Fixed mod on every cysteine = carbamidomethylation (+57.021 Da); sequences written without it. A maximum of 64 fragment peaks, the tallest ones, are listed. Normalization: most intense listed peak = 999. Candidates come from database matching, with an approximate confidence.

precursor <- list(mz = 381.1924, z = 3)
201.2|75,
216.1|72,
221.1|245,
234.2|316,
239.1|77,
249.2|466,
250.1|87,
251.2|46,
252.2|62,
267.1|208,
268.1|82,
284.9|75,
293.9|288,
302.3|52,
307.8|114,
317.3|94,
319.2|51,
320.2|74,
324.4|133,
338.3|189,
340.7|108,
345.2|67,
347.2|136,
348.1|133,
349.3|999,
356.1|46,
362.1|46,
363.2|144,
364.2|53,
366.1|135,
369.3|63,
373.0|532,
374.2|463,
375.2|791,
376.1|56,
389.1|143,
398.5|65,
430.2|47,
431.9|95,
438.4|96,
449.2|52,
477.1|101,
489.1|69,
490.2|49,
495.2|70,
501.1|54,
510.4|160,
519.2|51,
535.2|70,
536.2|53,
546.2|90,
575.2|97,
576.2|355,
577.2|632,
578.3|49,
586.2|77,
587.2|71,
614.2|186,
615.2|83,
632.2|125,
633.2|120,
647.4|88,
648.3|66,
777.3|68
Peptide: EHVEHYISK, 99%
Mods: none
Calculated mass: 1140.5564 Da
Intensity explained: 35%
Backbone bonds with an ion: 6 of 8
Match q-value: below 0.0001
Source protein: Ribosomal RNA small subunit methyltransferase I (rsmI, P37544)
Protein positions: 254-262
Neutral mass: 1140.555 Da
Peaks accounted for:
201.2|75 = none,
216.1|72 = y(2)-H2O,
221.1|245 = none,
234.2|316 = y(2),
239.1|77 = none,
249.2|466 = b(2)-H2O,
250.1|87 = none,
251.2|46 = none,
252.2|62 = none,
267.1|208 = b(2),
268.1|82 = none,
284.9|75 = none,
293.9|288 = none,
302.3|52 = none,
307.8|114 = b(5)-H2O++,
317.3|94 = none,
319.2|51 = none,
320.2|74 = none,
324.4|133 = y(5)++,
338.3|189 = y(8)+++ or a(3),
340.7|108 = none,
345.2|67 = none,
347.2|136 = y(3),
348.1|133 = none,
349.3|999 = none,
356.1|46 = none,
362.1|46 = none,
363.2|144 = none,
364.2|53 = none,
366.1|135 = b(3),
369.3|63 = none,
373.0|532 = none,
374.2|463 = none,
375.2|791 = parent-H2O+++,
376.1|56 = none,
389.1|143 = b(6)-H2O++ or y(6)++,
398.5|65 = none,
430.2|47 = none,
431.9|95 = none,
438.4|96 = y(7)++,
449.2|52 = none,
477.1|101 = b(4)-H2O,
489.1|69 = none,
490.2|49 = none,
495.2|70 = b(4),
501.1|54 = none,
510.4|160 = y(4),
519.2|51 = none,
535.2|70 = none,
536.2|53 = none,
546.2|90 = none,
575.2|97 = none,
576.2|355 = none,
577.2|632 = none,
578.3|49 = none,
586.2|77 = none,
587.2|71 = none,
614.2|186 = none,
615.2|83 = none,
632.2|125 = b(5),
633.2|120 = none,
647.4|88 = y(5),
648.3|66 = none,
777.3|68 = b(6)-H2O

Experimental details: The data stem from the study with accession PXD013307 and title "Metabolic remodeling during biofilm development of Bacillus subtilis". Source organism: Bacillus subtilis subsp. subtilis NCIB 3610 = ATCC 6051 = DSM 10. The protease used was trypsin. Fragmentation by HCD. Fragment masses are of low resolution, good to about 0.5 m/z.